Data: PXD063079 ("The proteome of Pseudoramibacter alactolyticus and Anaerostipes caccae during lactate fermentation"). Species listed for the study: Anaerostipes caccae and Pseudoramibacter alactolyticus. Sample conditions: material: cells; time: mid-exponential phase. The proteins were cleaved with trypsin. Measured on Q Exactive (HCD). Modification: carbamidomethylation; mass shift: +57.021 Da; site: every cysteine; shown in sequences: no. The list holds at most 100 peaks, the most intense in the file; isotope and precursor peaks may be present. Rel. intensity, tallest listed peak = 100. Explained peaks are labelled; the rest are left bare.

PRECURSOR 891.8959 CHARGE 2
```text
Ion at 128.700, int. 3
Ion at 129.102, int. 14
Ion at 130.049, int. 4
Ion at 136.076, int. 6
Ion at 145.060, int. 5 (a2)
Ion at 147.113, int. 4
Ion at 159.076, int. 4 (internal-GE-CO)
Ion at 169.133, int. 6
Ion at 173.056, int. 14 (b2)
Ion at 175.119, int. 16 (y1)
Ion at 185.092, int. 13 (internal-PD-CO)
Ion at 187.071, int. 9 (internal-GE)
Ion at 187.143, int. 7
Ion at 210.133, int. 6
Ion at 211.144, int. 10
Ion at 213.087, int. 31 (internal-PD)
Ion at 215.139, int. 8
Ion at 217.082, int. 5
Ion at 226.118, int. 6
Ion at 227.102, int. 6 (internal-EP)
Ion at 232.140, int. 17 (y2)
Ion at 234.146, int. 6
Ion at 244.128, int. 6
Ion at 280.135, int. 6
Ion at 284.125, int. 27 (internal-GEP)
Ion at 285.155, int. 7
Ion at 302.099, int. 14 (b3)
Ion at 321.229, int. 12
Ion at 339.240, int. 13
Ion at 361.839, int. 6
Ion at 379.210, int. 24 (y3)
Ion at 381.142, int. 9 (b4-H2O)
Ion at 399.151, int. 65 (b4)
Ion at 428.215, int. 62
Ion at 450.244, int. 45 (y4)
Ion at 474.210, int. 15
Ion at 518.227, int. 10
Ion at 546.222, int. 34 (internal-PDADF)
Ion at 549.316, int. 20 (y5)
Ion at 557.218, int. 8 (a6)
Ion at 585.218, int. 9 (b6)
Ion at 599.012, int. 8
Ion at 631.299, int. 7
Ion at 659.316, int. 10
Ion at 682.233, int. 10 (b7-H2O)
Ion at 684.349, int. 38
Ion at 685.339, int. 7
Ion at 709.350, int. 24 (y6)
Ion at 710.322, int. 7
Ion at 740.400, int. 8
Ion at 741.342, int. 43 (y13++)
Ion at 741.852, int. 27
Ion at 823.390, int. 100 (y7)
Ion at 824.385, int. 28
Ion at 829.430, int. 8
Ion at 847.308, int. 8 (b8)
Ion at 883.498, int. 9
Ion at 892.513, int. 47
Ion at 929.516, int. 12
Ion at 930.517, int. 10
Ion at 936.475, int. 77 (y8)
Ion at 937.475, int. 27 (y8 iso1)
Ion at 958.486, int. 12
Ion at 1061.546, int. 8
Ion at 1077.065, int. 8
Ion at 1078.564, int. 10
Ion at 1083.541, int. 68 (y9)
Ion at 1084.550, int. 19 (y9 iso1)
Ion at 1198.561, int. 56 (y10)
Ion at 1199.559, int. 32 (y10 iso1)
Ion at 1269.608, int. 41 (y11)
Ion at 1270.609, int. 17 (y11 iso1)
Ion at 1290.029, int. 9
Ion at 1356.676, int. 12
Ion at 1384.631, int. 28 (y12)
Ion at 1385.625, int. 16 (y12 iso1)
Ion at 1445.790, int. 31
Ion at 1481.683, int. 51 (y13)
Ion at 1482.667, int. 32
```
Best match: DGEPDADFINCVAFGR (0.99)
Monoisotopic mass: 1781.7679 Da | Mass error: +5.2 ppm | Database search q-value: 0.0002 | Order not shown by the fragments: D1-G2